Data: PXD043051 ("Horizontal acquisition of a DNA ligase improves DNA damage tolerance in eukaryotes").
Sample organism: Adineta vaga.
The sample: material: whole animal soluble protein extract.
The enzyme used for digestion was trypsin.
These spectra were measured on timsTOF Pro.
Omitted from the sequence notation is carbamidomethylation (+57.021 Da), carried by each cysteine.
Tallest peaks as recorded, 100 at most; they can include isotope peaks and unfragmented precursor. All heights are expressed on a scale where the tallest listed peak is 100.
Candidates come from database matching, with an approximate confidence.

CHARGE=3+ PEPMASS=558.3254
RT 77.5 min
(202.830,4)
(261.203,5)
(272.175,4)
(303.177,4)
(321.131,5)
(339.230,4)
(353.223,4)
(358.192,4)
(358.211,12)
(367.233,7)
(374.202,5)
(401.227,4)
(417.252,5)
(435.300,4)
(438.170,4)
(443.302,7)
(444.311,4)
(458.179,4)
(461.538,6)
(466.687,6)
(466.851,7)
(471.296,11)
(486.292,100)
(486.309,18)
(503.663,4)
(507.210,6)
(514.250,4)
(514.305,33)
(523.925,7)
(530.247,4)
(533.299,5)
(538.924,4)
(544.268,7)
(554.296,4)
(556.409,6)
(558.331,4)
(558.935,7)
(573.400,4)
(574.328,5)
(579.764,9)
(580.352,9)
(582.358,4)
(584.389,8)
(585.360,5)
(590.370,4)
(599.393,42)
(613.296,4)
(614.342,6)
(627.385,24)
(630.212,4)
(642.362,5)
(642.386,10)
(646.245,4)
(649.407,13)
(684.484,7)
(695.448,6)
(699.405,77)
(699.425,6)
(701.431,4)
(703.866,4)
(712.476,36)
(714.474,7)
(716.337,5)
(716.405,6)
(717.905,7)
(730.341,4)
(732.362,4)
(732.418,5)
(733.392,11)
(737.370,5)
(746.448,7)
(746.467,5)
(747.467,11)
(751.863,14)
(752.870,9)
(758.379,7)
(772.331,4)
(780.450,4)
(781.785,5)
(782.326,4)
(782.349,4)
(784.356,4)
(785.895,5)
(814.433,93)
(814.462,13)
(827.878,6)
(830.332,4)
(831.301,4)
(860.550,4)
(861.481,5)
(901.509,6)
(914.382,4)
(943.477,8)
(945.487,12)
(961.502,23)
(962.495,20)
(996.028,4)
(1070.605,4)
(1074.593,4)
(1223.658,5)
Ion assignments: y4 = 486.292 | y5 = 585.360 | y6 = 642.386 | y7 = 699.405 | y8 = 814.433 | y9 = 961.502 | y10 = 1074.593 | y13++ = 716.405 | y14++ = 780.450 | b5 = 599.393 | b6 = 712.476 | y9-H2O = 943.477 | b4-NH3 = 435.300 | b5-NH3 = 582.358 | b6-NH3 = 695.448 | b10-H2O = 1070.605 | a6 = 684.484 | parent+++ = 558.331 | int(PIF) = 358.211 | int(PIFI) = 471.296 | int(KPIF) = 486.309 | int(PIFIFD) = 733.392
Candidate: IKPIFIFDGGVPELK 98%
Mods: none
Formula: C82H129N17O20
Calculated mass: 1671.9600 Da
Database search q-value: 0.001
Observed mass: 1671.954 Da
Order not shown by the fragments: P3-F5, P12-K15